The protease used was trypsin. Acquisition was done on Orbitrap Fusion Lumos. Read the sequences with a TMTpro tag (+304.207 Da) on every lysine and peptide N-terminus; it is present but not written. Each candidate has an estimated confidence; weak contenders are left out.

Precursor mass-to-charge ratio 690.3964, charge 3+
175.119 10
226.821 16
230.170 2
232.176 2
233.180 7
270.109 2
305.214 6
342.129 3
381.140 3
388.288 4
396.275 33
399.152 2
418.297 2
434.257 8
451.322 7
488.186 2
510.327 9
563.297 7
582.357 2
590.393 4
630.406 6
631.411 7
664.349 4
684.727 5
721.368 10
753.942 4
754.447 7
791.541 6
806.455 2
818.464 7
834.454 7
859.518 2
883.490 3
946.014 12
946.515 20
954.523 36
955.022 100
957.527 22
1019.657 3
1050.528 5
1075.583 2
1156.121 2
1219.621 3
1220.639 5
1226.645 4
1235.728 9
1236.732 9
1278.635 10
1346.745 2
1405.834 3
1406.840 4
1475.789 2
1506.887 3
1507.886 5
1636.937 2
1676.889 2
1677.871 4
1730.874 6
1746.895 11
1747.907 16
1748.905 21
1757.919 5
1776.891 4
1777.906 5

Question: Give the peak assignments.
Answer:
m/z 396.275: y4^2+
m/z 1278.635: b9
m/z 175.119: y1
m/z 721.368: b4
m/z 1236.732: y8 13C
m/z 1235.728: y8
m/z 510.327: y6^2+
m/z 434.257: b1
m/z 834.454: b5
m/z 818.464: y12^2+
m/z 754.447: y11^2+ 13C
m/z 563.297: b2
m/z 791.541: y4
m/z 305.214: whole tag
m/z 1050.528: b7
m/z 684.727: prec-NH3^3+
m/z 1507.886: y11 13C
m/z 664.349: b3
m/z 753.942: y11^2+
m/z 1406.840: y10 13C
m/z 590.393: y2-NH3
m/z 1019.657: y6
m/z 1506.887: y11
m/z 1405.834: y10
m/z 806.455: a5

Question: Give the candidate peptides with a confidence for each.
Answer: EETGISELDIAKR
Confidence in the match: 99%

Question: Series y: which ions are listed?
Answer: y1, y4, y6, y8, y10, y11 and y12.

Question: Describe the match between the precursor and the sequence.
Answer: Theoretical m/z 690.3960; mass error +0.6 ppm.

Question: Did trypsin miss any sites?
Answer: 1 left uncut: after K12.